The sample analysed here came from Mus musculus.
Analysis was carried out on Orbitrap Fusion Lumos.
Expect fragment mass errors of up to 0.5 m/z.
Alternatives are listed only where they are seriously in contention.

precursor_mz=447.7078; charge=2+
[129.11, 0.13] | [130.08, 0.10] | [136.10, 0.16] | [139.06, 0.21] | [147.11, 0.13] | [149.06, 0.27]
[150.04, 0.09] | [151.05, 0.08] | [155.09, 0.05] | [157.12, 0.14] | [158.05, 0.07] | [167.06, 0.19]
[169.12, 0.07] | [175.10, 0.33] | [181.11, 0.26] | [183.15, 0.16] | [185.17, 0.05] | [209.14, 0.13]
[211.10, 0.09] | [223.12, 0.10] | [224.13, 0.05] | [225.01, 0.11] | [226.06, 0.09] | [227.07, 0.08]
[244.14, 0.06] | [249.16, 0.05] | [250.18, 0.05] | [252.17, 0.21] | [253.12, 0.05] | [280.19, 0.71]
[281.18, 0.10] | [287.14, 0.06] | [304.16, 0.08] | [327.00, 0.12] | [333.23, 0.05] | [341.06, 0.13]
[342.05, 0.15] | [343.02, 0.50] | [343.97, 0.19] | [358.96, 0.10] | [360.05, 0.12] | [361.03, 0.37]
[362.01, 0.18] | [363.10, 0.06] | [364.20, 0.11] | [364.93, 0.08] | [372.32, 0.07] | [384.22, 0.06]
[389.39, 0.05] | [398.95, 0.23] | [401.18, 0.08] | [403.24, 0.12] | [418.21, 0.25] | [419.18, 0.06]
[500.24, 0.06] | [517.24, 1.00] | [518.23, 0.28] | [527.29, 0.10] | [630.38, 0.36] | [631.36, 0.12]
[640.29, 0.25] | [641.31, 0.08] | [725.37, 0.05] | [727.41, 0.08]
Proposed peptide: S(ph)PIVNER 99%
Mods: phosphorylation on S1
Calculated monoisotopic mass: 893.4008 Da
Bond coverage: 6 of 6
Source protein: Serine/threonine-protein kinase PRP4 homolog (Prp4k, Q61136)
Residues: 278-284
Species: Mus musculus
Neutral mass: 893.401 Da
Stretches of unproven order: none
What each peak is:
y1 +R 175.10
y2 +E 304.16
y3 +N 418.21
y4 +V 517.24
y5 +I 630.38
y6 +P 727.41
y6^2 364.20
y1-H2O 157.12
y2-NH3 287.14
y3-NH3 401.18
y4-NH3 500.24
b2-H3PO4 167.06
b3-H3PO4 280.19
b3-H2O 360.05
prec-H3PO4^2 398.95
y3+i 419.18
y4+i 518.23
y5+i 631.36